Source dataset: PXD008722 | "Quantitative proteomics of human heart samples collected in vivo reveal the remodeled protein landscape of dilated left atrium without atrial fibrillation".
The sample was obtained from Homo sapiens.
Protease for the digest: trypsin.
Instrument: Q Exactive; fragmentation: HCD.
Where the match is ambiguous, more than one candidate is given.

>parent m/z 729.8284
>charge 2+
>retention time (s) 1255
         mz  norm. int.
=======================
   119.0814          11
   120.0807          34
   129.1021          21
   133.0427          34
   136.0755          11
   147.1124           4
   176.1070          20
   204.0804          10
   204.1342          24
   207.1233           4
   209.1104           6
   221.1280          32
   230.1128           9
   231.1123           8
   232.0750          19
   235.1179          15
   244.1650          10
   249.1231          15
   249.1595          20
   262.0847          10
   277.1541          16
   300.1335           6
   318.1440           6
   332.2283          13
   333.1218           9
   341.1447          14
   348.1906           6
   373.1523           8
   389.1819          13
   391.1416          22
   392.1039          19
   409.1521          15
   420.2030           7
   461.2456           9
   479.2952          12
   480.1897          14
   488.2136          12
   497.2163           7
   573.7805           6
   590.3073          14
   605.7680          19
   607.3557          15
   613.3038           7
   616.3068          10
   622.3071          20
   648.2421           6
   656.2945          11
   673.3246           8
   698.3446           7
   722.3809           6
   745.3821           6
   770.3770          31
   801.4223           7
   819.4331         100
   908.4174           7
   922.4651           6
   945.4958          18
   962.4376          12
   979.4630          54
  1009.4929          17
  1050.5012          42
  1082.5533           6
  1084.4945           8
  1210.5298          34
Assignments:
147.1124,y1 +K
204.1342,y2 +G
332.2283,y3 +K
479.2952,y4 +F
607.3557,y5 +Q
722.3809,y6 +D
819.4331,y7 +P
979.4630,y8 +C[+57.0215]
1050.5012,y9 +A
1210.5298,y10 +C[+57.0215]
605.7680,y10 2+
656.2945,y11 2+ +T
249.1231,b2 +FT
409.1521,b3 +C[+57.0215]
480.1897,b4 +A
129.1021,y1-H2O
801.4223,y7-H2O
962.4376,y8-NH3
231.1123,b2-H2O
391.1416,b3-H2O
221.1280,a2
204.0804,int. C[+57.0215]A-CO
232.0750,int. C[+57.0215]A
262.0847,int. TC[+57.0215]
333.1218,int. TC[+57.0215]A
341.1447,int. PDQ
392.1039,int. C[+57.0215]AC[+57.0215]
461.2456,int. QFKG
488.2136,int. PDQF
616.3068,int. PDQFK
673.3246,int. PDQFKG
120.0807,imm. F
133.0427,imm. C(cam)
Interpretation: FTC[+57.0215]AC[+57.0215]PDQFKGK, probability 99%
Mods: carbamidomethylation on C3 and carbamidomethylation on C5; Calculated mass: 1457.6432 Da; Precursor error: -0.6 ppm; Intensity explained: 67%; Bond coverage: 11 of 11; Organism: Homo sapiens; Residues the ladder does not order: none